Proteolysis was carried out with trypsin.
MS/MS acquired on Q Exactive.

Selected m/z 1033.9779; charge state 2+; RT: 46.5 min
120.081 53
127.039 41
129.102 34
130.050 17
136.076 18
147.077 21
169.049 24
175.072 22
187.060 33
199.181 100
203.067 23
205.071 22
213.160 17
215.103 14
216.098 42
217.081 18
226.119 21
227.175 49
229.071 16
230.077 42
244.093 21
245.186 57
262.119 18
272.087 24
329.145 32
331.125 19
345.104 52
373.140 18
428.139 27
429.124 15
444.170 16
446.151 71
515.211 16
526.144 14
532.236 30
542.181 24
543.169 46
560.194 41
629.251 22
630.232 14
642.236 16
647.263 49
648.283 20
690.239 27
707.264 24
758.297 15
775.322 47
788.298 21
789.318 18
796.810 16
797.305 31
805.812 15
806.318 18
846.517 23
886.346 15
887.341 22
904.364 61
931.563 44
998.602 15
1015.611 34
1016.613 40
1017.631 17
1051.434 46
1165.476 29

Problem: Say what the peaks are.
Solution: 245.186 y2, 203.067 b2, 532.236 b5, 647.263 b6, 775.322 b7, 904.364 b8, 1051.434 b9, 1165.476 b10, 805.812 b14(2+), 227.175 y2-18, 272.087 b3-18, 515.211 b5-17, 629.251 b6-18, 630.232 b6-17, 758.297 b7-17, 886.346 b8-18, 887.341 b8-17, 796.810 b14-18(2+), 797.305 b14-17(2+), 175.072 a2, 329.145 int NDV, 331.125 int NTD, 345.104 int DND, 444.170 int DNDV, 446.151 int TDND, 120.081 immonium F, 806.318 b14(2+)+i

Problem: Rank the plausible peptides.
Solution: DSSNKDQEFNTDNDVLIL
Assignment confidence: near certain, 99%